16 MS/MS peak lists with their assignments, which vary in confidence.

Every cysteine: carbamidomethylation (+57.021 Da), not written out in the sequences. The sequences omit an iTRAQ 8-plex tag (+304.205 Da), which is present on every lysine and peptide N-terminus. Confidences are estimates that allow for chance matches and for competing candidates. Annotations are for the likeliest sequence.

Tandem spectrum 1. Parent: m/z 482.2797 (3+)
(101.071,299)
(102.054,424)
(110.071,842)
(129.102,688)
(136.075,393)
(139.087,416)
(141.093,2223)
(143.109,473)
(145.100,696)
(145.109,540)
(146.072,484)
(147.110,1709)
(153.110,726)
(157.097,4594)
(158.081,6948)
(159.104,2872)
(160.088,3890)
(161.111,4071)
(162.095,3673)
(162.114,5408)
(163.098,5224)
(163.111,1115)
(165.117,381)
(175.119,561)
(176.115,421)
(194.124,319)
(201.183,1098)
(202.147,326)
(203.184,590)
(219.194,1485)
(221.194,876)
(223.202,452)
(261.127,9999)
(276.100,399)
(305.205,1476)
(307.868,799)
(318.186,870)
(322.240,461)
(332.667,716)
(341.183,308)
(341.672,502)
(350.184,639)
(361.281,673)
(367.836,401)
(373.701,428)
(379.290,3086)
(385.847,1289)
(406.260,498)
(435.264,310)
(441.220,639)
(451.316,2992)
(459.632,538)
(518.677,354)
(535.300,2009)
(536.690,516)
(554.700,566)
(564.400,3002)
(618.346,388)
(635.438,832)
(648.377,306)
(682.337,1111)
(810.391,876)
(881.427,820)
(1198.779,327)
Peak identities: none
Candidates, best first: none found
Neutral mass: 1443.817 Da

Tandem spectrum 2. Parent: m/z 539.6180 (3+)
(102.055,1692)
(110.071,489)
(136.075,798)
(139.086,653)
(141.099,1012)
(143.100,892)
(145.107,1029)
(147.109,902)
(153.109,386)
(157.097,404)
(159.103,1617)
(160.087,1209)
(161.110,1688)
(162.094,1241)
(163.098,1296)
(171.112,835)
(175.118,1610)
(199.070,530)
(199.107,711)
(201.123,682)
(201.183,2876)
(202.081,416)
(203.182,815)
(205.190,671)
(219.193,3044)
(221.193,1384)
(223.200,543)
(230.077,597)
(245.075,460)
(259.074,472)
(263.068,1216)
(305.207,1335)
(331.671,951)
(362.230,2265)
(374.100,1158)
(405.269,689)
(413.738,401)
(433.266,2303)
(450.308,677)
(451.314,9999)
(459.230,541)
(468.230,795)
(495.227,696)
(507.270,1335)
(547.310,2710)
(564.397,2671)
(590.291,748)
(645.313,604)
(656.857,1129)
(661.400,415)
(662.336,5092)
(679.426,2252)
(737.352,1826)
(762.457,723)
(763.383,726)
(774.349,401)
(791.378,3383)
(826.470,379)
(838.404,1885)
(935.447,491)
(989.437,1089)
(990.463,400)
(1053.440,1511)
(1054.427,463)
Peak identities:
  102.055 imm. E
  202.081 internal ND-28
  230.077 internal ND
  245.075 internal DE
  263.068 internal M(+15.99)D
  305.207 whole tag
  362.230 b1
  405.269 a2
  413.738 y4(2+)
  433.266 b2
  451.314 y1
  547.310 b3
  564.397 y2
  645.313 b4-17
  662.336 b4
  679.426 y3
  762.457 y4-64
  763.383 a5
  774.349 b5-17
  791.378 b5
  826.470 y4
  989.437 b7-64
  1053.440 b7
  1054.427 b7 iso1
Candidates, best first:
1. GANDEM(+15.99)DLK (confidence 99%)
Intensity explained: 52% | Neutral mass: 1615.832 Da | Order taken from the database: none

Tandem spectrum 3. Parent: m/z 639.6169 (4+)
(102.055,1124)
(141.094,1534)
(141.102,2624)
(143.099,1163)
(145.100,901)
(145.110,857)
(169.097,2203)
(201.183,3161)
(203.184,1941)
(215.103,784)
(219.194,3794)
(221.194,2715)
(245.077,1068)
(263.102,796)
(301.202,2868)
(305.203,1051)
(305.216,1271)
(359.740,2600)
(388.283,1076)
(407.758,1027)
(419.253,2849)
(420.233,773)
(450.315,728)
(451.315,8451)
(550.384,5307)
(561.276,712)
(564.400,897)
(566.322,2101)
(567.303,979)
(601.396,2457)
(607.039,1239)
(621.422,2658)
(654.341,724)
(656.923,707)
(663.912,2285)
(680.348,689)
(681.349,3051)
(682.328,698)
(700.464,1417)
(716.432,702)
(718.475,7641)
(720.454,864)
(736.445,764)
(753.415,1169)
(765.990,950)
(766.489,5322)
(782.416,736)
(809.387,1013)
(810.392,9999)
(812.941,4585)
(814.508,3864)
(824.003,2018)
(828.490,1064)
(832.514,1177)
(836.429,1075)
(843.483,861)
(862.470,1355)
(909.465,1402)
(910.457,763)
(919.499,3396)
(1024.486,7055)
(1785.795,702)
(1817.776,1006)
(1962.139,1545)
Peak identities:
  141.102 internal PA-28
  169.097 internal PA
  215.103 internal VD
  245.077 internal DQ(+0.98)
  263.102 internal FD
  305.216 whole tag
  359.740 y4(2+)
  419.253 b1
  451.315 y1
  550.384 y2
  566.322 b2
  601.396 internal PAK
  621.422 y3
  681.349 b3
  700.464 y4-18
  716.432 internal DPAK
  718.475 y4
  766.489 y9(2+)
  810.392 b4
  812.941 b9(2+)
  814.508 internal PAKVN
  824.003 y10(2+)
  832.514 y5
  862.470 b10(2+)
  909.465 b5
  910.457 b5 iso1
  919.499 b11(2+)
  1024.486 b6
Candidates, best first:
1. NFDQ(+0.98)VDPAKVNPAVK (confidence 75%)
2. N(+0.98)FDQVDPAKVNPAVK (confidence 15%)
Neutral mass: 2554.438 Da

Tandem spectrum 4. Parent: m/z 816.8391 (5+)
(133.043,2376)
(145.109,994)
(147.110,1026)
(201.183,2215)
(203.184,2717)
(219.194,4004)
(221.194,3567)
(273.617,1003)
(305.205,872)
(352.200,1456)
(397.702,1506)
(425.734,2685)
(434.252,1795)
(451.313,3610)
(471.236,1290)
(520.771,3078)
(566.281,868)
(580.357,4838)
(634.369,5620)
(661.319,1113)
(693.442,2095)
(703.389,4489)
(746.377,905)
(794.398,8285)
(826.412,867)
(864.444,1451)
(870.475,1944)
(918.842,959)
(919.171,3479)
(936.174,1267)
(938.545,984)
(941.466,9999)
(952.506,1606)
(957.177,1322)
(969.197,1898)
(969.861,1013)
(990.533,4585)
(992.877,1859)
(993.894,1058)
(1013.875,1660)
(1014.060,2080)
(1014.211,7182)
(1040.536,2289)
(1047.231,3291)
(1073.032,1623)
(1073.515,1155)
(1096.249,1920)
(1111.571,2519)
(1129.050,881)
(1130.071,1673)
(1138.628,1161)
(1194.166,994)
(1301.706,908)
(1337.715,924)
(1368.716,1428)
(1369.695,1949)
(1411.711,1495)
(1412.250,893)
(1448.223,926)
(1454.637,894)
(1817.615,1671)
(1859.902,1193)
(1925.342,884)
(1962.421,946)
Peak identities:
  133.043 imm. C(cam)
  434.252 b1
  451.313 y1
  580.357 y2
  634.369 b3
  693.442 y3
  794.398 b4
  919.171 y16(3+)
  938.545 y6
  941.466 b5
  990.533 y18(3+)
  1014.211 y19(3+)
  1040.536 b6
  1047.231 y20(3+)
  1096.249 y21(3+)
  1111.571 b7
  1138.628 y8
Candidates, best first:
1. ESLCFVAVDFEEEM(+15.99)KKAAESSALEK (confidence 99%)
Intensity explained: 47% | Neutral mass: 4079.159 Da | Order taken from the database: S2-L3, V8-D9, F10-A17, A18-E19, S20-A22

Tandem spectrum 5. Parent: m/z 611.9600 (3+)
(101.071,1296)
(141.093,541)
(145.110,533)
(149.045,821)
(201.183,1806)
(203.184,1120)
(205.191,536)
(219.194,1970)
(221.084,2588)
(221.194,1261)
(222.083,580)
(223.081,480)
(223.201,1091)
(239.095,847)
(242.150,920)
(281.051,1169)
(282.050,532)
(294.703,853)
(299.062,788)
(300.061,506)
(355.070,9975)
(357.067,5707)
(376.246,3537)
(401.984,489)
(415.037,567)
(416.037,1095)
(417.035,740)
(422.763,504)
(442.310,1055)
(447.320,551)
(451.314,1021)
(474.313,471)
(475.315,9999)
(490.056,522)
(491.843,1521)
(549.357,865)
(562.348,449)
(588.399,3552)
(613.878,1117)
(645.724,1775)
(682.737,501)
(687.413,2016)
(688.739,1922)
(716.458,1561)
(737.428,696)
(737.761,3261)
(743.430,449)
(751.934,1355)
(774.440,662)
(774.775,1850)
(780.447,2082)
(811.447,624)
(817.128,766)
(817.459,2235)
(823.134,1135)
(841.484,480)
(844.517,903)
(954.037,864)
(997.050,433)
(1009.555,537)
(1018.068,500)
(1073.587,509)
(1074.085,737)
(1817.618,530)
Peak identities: none
Candidates, best first: not identified
Neutral mass: 1832.858 Da

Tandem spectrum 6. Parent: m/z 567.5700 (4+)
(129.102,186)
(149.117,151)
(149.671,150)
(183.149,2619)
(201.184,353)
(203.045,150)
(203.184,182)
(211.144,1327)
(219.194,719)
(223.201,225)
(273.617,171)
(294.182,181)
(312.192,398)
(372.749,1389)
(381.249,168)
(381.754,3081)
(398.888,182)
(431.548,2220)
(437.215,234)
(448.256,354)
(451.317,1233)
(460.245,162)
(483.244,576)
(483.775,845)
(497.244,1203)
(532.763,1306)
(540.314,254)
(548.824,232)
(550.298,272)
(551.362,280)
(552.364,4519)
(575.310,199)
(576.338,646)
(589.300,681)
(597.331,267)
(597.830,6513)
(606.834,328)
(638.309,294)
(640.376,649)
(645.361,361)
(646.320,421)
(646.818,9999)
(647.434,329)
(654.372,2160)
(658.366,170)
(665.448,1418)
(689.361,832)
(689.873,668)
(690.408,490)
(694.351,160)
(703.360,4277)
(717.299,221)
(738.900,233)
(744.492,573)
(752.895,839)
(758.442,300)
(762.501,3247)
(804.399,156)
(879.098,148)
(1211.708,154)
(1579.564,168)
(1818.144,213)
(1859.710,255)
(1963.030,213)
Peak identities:
  183.149 internal PL-28
  211.144 internal PL
  294.182 internal PLT-18
  312.192 internal PLT
  372.749 y4-18(2+)
  381.754 y4(2+)
  431.548 b8(3+)
  437.215 internal HALD
  448.256 b5-98(2+)
  451.317 y1
  483.775 b6-98(2+)
  497.244 b5(2+)
  532.763 b6(2+)
  540.314 b7-98(2+)
  552.364 y2
  576.338 b2
  589.300 b7(2+)
  597.830 b8-98(2+)
  638.309 b8-17(2+)
  645.361 b3-98
  646.818 b8(2+)
  647.434 y3-18
  654.372 b9-98(2+)
  665.448 y3
  694.351 b9-18(2+)
  703.360 b9(2+)
  744.492 y4-18
  752.895 b10(2+)
  758.442 b4-98
  762.501 y4
Candidates, best first:
1. RDS(+79.97)LHALDLVPLTK as its M+1 isotope (confidence 99%)
Intensity explained: 84% | Neutral mass: 2266.251 Da (M+1 peak) | Order taken from the database: R1-D2, S3-H5

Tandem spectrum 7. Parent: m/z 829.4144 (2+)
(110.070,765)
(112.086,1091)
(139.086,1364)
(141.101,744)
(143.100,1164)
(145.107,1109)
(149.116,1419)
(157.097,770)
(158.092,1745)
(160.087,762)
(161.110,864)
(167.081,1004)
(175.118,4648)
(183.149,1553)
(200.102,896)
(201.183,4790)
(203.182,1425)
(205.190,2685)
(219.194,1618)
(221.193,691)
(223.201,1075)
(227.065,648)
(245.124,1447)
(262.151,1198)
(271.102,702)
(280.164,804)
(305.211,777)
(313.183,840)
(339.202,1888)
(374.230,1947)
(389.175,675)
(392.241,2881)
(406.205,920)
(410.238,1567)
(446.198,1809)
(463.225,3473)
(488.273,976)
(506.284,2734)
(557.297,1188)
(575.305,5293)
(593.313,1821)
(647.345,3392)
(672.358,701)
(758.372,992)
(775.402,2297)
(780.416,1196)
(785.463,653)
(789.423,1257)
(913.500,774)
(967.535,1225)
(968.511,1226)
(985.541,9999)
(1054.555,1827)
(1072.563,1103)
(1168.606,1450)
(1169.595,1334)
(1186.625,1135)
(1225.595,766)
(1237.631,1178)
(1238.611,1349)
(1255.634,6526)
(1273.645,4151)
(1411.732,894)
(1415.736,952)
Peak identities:
  112.086 imm. R-17
  158.092 y1-17
  175.118 y1
  200.102 internal QA
  245.124 y2-17
  262.151 y2
  305.211 whole tag
  313.183 internal IQA
  339.202 internal PIQ
  389.175 y4-17
  392.241 b1
  406.205 y4
  410.238 internal PIQA
  446.198 y5-17
  463.225 y5
  488.273 b2-18
  506.284 b2
  575.305 b3-98
  647.345 y7
  672.358 b4-98
  758.372 y8-17
  775.402 y8
  780.416 precursor-98(2+)
  913.500 b6-98
  967.535 y10-18
  968.511 y10-17
  985.541 y10
  1054.555 y11-98
  1168.606 y12-98
  1169.595 y12-98 iso1
Candidates, best first:
1. SNS(+79.97)PIQALGGSSR (confidence 98%)
Intensity explained: 55% | Neutral mass: 1656.814 Da | Order taken from the database: P4-I5, A7-L8, G10-S11

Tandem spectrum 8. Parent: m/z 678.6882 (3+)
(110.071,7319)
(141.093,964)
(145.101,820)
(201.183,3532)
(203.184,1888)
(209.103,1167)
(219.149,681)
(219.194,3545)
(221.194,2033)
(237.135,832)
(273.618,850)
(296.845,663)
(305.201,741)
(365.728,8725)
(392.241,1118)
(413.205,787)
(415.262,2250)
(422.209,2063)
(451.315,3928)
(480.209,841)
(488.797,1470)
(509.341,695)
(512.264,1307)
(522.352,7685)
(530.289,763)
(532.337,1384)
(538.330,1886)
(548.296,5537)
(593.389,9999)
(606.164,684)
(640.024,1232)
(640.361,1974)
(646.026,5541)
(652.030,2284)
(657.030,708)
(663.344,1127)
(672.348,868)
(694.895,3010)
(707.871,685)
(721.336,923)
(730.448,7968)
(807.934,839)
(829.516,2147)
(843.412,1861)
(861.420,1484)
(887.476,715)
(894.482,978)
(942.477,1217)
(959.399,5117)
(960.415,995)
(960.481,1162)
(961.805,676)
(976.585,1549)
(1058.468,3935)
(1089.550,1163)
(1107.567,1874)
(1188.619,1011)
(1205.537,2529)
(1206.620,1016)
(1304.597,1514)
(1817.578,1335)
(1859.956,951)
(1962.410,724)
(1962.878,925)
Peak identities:
  110.071 imm. H
  209.103 internal HA
  237.135 internal VH
  365.728 y4(2+)
  392.241 b1
  413.205 internal PTDV
  415.262 y5(2+)
  451.315 y1
  488.797 y6(2+)
  522.352 y2
  538.330 y7(2+)
  548.296 b3-98
  593.389 y3
  646.026 precursor-98(3+)
  672.348 b10-98(2+)
  694.895 y10(2+)
  707.871 b11-98(2+)
  721.336 b10(2+)
  730.448 y4
  829.516 y5
  861.420 b6-98
  959.399 b6
  960.415 b6 iso1
  960.481 b7-98
  976.585 y6
  1058.468 b7
  1107.567 b8-98
  1205.537 b8
  1206.620 b9-98
  1304.597 b9
Candidates, best first:
1. SSS(+79.97)PTDVFVHAAK (confidence 75%)
2. SS(+79.97)SPTDVFVHAAK (confidence 20%)
The fragments leave the site open.
Neutral mass: 2033.043 Da

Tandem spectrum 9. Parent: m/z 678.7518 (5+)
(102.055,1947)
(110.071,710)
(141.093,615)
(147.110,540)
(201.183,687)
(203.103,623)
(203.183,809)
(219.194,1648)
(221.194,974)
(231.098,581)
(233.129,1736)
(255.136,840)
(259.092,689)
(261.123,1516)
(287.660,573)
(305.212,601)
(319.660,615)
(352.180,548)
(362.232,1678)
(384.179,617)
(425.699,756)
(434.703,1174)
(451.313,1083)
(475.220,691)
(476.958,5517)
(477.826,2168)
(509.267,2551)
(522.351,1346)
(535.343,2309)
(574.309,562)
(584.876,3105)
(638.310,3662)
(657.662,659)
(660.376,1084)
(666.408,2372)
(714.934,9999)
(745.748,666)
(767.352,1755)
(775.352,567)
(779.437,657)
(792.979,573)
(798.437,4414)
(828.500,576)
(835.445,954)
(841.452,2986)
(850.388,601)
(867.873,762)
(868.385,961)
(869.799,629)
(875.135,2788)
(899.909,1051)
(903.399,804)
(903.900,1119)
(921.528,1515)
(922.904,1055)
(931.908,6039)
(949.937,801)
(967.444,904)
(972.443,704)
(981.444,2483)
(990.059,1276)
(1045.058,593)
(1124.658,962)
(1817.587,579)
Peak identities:
  102.055 imm. E
  110.071 imm. H
  203.103 internal ET-28
  231.098 internal ET
  233.129 internal PY-28
  259.092 internal EE
  261.123 internal PY
  305.212 whole tag
  362.232 b1
  451.313 y1
  475.220 internal PYVD
  476.958 y7(3+)
  477.826 y3(2+)
  509.267 b2
  522.351 y2
  535.343 y4(2+)
  574.309 b3-64
  584.876 y5(2+)
  638.310 b3
  660.376 y13(3+)
  666.408 y6(2+)
  714.934 y7(2+)
  745.748 y16(3+)
  767.352 b4
  779.437 y17(3+)
  792.979 y9(2+)
  798.437 y18(3+)
  828.500 y10(2+)
  841.452 y19(3+)
  850.388 b5-18
  867.873 b14(2+)
  868.385 b14(2+) iso1
  875.135 y20(3+)
  903.399 b15(2+)
  903.900 b15(2+) iso1
  921.528 y12(2+)
  922.904 b16-18(2+)
  931.908 b16(2+)
  972.443 b17-18(2+)
  981.444 b17(2+)
  990.059 y13(2+)
Candidates, best first:
1. GM(+15.99)EETEGTNAAHGEAGVPYVDKAK (confidence 99%)
Intensity explained: 81% | Neutral mass: 3388.723 Da | Order taken from the database: N9-A11, G13-E14

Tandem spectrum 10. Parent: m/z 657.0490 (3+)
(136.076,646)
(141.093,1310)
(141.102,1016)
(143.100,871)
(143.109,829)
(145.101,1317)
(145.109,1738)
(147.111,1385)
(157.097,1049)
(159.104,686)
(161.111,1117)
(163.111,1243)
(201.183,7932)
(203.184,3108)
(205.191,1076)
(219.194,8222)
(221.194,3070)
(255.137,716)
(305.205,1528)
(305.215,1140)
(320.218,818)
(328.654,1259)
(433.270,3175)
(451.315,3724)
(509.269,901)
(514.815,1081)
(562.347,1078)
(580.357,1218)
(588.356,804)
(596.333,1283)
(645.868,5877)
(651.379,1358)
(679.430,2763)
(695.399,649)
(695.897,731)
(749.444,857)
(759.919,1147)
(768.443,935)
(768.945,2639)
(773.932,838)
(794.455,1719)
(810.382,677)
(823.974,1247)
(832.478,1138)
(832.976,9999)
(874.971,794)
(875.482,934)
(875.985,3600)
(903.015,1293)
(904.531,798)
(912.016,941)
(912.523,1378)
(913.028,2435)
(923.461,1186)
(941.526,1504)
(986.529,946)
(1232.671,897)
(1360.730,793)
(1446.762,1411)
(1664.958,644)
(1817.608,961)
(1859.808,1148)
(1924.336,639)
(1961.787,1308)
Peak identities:
  136.076 imm. Y
  305.215 whole tag
  433.270 b1
  451.315 y1
  514.815 b3(2+)
  562.347 y2-18
  580.357 y2
  588.356 b4(2+)
  596.333 b2
  645.868 b5(2+)
  651.379 precursor-17(3+)
  679.430 y3
  695.399 b6(2+)
  695.897 b6(2+) iso1
  759.919 b7(2+)
  768.945 y7(2+)
  794.455 y4
  941.526 y5
Candidates, best first:
1. QYKFDVEK (confidence 99%)
Intensity explained: 29% | Neutral mass: 1968.125 Da | Order taken from the database: none

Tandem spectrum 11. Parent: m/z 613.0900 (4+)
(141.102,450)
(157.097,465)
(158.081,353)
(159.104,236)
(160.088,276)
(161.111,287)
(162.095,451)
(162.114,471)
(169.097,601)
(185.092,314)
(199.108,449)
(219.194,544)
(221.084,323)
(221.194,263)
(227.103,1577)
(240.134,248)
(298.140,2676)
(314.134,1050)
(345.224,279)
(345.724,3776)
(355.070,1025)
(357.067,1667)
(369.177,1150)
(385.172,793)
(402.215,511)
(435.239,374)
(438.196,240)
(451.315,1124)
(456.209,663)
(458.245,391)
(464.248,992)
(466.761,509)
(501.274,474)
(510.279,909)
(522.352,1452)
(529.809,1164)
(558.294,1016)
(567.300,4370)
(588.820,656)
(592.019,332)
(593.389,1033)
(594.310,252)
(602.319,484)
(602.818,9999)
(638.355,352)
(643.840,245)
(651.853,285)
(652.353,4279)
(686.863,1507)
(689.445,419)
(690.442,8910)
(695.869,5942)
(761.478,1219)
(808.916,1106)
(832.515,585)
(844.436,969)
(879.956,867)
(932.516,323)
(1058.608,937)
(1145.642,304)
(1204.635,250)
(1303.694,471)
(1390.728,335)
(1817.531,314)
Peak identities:
  141.102 internal AP-28
  157.097 internal SP-28
  169.097 internal AP
  185.092 internal SP
  199.108 internal PE-28
  227.103 internal PE
  240.134 internal AAP
  298.140 internal PEA
  314.134 internal SPE
  345.724 y4(2+)
  369.177 internal PEAA
  385.172 internal SPEA
  451.315 y1
  458.245 b8-17(2+)
  466.761 b8(2+)
  501.274 b9-18(2+)
  510.279 b9(2+)
  522.352 y2
  529.809 y8(2+)
  558.294 b10-18(2+)
  567.300 b10(2+)
  593.389 y3
  594.310 b11-17(2+)
  602.818 b11(2+)
  643.840 b12-17(2+)
  652.353 b12(2+)
  686.863 b13-18(2+)
  690.442 y4
  695.869 b13(2+)
  761.478 y5
  808.916 b15(2+)
  832.515 y6
  844.436 b16(2+)
  879.956 b17(2+)
  932.516 b8
  1058.608 y8
  1145.642 y9
  1204.635 b11
  1303.694 b12
  1390.728 b13
Candidates, best first:
1. RGGSGAAASNAVSPEAAPAAK as its M+1 isotope (confidence 99%)
Intensity explained: 85% | Neutral mass: 2448.331 Da (M+1 peak) | Order taken from the database: R1-A8, P14-E15

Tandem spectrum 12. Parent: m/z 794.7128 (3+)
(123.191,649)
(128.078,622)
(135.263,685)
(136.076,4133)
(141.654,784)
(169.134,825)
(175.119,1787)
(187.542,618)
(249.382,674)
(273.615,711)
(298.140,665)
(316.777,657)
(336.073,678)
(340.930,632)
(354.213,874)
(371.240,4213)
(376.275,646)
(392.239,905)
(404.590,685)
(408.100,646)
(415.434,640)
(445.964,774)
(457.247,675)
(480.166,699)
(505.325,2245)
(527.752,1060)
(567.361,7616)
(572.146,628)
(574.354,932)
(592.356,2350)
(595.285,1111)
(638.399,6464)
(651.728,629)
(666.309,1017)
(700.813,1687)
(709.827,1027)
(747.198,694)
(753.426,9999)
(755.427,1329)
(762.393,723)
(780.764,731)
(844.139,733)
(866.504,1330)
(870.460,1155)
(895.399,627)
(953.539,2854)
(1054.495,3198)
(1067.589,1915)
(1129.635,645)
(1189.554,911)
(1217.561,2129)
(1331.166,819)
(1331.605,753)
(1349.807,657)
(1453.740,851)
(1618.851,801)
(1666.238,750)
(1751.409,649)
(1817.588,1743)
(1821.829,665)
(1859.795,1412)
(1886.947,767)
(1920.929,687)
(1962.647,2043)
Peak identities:
  136.076 imm. Y
  175.119 y1
  354.213 y3-17
  371.240 y3
  392.239 b1
  480.166 internal DYNS
  505.325 b2
  567.361 y5
  574.354 b3-18
  592.356 b3
  638.399 y6
  753.426 y7
  755.427 b4
  866.504 y8
  870.460 b5
  953.539 y9
  1054.495 b7-98
  1067.589 y10
  1217.561 b8-98
  1331.605 b9-98
  1859.795 y16-18
Candidates, best first:
1. SISYDS(+79.97)DYNSLDAPVPVR (confidence 99%)
Intensity explained: 63% | Neutral mass: 2381.117 Da | Order taken from the database: S6-Y8, P14-V15, P16-V17

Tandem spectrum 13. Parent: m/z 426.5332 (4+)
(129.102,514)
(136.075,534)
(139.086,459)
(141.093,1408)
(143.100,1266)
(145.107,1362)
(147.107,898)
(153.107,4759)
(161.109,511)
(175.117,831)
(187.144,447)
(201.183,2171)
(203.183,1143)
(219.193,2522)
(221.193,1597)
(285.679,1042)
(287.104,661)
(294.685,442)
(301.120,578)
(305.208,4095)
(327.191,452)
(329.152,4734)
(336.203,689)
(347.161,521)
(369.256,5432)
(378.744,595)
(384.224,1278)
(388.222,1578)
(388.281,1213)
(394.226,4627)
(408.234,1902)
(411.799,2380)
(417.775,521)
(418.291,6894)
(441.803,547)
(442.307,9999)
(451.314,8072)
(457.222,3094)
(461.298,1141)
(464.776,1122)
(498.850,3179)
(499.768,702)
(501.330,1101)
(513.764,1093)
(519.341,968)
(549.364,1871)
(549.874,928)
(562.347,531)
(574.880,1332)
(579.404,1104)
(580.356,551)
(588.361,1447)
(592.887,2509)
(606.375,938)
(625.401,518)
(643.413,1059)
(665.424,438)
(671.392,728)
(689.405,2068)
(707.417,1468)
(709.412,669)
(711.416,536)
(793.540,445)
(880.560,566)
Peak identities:
  305.208 whole tag
  418.291 b1
  442.307 y2(2+)
  451.314 y1
  498.850 y3(2+)
  501.330 b2-18
  519.341 b2
  588.361 b3-18
  592.887 y5(2+)
  606.375 b3
  643.413 y6(2+)
  689.405 b4-18
  707.417 b4
Candidates, best first:
1. LTSTLKK (confidence 99%)
Intensity explained: 40% | Neutral mass: 1702.104 Da | Order taken from the database: none

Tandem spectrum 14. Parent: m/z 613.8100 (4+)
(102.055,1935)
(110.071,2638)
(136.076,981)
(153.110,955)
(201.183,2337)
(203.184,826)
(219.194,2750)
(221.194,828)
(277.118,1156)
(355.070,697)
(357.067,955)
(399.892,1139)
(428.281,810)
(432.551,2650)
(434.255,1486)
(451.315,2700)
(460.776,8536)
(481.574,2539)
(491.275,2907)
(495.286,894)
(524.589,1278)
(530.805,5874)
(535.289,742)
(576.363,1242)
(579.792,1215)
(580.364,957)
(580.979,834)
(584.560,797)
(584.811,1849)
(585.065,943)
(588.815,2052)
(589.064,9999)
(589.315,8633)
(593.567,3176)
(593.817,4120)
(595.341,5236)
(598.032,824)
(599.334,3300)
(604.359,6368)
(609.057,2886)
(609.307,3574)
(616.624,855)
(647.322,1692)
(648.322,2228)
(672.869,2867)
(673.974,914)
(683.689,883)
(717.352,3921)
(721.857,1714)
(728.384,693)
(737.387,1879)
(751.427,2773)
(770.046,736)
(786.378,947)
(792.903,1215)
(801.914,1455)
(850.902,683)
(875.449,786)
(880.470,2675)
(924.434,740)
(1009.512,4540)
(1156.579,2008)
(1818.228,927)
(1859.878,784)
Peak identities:
  102.055 imm. E
  110.071 imm. H
  277.118 internal FE
  432.551 y8(3+)
  434.255 b1
  451.315 y1
  460.776 y5(2+)
  481.574 y9(3+)
  491.275 b2
  495.286 y6-98(2+)
  524.589 y10(3+)
  530.805 y7-98(2+)
  576.363 a3
  579.792 y7(2+)
  580.364 y2
  589.064 precursor-98(4+)
  589.315 precursor-98(4+) iso1
  599.334 y8-98(2+)
  604.359 b3
  609.057 precursor-18(4+)
  609.307 precursor-17(4+)
  616.624 y12(3+)
  647.322 b8(2+)
  648.322 y8(2+)
  672.869 y9-98(2+)
  717.352 b10-98(2+)
  721.857 y9(2+)
  737.387 y10-98(2+)
  751.427 b4
  786.378 y10(2+)
  801.914 y11-98(2+)
  850.902 y11(2+)
  875.449 y12-98(2+)
  880.470 b5
  924.434 y12(2+)
  1009.512 b6
  1156.579 b7
Candidates, best first:
1. EGLFEEFHAS(+79.97)PSREK as its M+1 isotope (confidence 99%)
Intensity explained: 73% | Neutral mass: 2451.211 Da (M+1 peak) | Order taken from the database: A9-S10, P11-R13

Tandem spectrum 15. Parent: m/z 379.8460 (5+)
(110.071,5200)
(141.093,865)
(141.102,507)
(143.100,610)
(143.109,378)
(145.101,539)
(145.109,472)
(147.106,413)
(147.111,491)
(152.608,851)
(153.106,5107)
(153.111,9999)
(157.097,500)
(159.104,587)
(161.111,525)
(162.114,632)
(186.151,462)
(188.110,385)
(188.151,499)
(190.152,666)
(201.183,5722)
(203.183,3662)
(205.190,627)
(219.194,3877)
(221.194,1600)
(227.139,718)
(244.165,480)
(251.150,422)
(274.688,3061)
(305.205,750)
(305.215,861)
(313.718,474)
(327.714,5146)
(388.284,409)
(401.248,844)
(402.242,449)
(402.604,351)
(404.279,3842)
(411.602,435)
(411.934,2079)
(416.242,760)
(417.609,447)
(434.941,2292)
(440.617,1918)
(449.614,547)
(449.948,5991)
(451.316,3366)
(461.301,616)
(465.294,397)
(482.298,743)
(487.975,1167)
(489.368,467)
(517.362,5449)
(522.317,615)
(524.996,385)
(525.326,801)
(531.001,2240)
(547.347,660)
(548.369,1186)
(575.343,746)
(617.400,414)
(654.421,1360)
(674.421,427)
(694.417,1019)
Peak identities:
  110.071 imm. H
  274.688 y2(2+)
  305.215 whole tag
  327.714 b3(2+)
  401.248 b4(2+)
  404.279 b1
  411.934 b5(3+)
  449.948 b6(3+)
  451.316 y1
  482.298 b7(3+)
  489.368 a2
  517.362 b2
  548.369 y2
  617.400 b5(2+)
  654.421 b3
  674.421 b6(2+)
  694.417 internal FKN
Candidates, best first:
1. VIHFKNPK (confidence 99%)
Intensity explained: 42% | Neutral mass: 1894.194 Da | Order taken from the database: none

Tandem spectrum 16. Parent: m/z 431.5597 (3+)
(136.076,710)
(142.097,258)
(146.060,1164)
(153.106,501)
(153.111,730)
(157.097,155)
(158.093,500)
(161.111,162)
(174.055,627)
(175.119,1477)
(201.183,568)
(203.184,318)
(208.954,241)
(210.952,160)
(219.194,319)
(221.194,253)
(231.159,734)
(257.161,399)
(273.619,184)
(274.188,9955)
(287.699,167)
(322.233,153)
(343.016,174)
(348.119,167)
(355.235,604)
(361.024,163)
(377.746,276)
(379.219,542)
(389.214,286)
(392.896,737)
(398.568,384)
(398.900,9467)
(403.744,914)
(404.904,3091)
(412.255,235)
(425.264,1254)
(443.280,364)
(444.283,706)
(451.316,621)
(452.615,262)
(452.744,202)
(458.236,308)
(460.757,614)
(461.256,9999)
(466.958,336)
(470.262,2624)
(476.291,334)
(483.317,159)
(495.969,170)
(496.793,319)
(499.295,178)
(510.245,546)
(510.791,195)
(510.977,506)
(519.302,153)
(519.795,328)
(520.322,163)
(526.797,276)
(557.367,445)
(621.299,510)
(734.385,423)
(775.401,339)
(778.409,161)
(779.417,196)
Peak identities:
  136.076 imm. Y
  158.093 y1-17
  175.119 y1
  231.159 b1(2+)
  257.161 y2-17
  274.188 y2
  287.699 b2(2+)
  389.214 y3
  398.900 precursor-98(3+)
  403.744 b4-98(2+)
  458.236 y4-98
  461.256 b5-98(2+)
  510.245 b5(2+)
  510.791 b6-98(2+)
  557.367 b2-17
  621.299 y5-98
  734.385 y6-98
Candidates, best first:
1. RLYS(+79.97)DVR (confidence 99%)
Intensity explained: 62% | Neutral mass: 1291.657 Da | Order taken from the database: Y3-S4

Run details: Source species: Phaeodactylum tricornutum. Spectra were acquired on LTQ Orbitrap Velos.